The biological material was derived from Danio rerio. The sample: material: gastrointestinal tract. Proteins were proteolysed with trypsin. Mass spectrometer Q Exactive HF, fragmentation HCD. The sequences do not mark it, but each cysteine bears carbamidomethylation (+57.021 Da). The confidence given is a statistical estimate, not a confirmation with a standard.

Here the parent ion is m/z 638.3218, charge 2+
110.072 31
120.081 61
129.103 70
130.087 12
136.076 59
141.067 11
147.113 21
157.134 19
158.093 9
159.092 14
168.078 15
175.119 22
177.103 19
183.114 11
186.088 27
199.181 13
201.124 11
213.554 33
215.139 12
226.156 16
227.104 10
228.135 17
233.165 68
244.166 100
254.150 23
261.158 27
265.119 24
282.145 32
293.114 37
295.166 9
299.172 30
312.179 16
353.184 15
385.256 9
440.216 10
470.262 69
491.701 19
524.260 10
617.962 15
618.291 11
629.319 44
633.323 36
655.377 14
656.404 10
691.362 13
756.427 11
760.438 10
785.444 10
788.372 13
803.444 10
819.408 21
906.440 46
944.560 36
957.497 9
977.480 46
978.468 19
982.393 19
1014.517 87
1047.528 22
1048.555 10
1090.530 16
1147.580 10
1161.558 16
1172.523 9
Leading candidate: QGIASWYPEPK (near certain, 99%)
PTMs: none; Elemental formula: C60H86N14O17; Share of listed intensity explained: 45%; Bonds covered: 9 of 10; Protein's organism: Danio rerio
Ions assigned:
110.072 31 none
120.081 61 none
129.103 70 y1-H2O
130.087 12 y1-NH3
136.076 59 imm. Y
141.067 11 none
147.113 21 y1
157.134 19 none
158.093 9 a2
159.092 14 imm. W
168.078 15 b2-H2O
175.119 22 none
177.103 19 none
183.114 11 none
186.088 27 b2
199.181 13 none
201.124 11 none
213.554 33 none
215.139 12 none
226.156 16 y2-H2O
227.104 10 none
228.135 17 none
233.165 68 none
244.166 100 y2
254.150 23 none
261.158 27 none
265.119 24 none
282.145 32 b3-NH3
293.114 37 none
295.166 9 none
299.172 30 b3
312.179 16 none
353.184 15 b4-NH3
385.256 9 none
440.216 10 b5-NH3
470.262 69 y4
491.701 19 none
524.260 10 none
617.962 15 none
618.291 11 none
629.319 44 parent-H2O²⁺
633.323 36 y5
655.377 14 none
656.404 10 none
691.362 13 none
756.427 11 none
760.438 10 none
785.444 10 none
788.372 13 b7-H2O
803.444 10 none
819.408 21 y6
906.440 46 y7
944.560 36 none
957.497 9 none
977.480 46 y8
978.468 19 none
982.393 19 none
1014.517 87 none
1047.528 22 none
1048.555 10 none
1090.530 16 none
1147.580 10 y10
1161.558 16 none
1172.523 9 none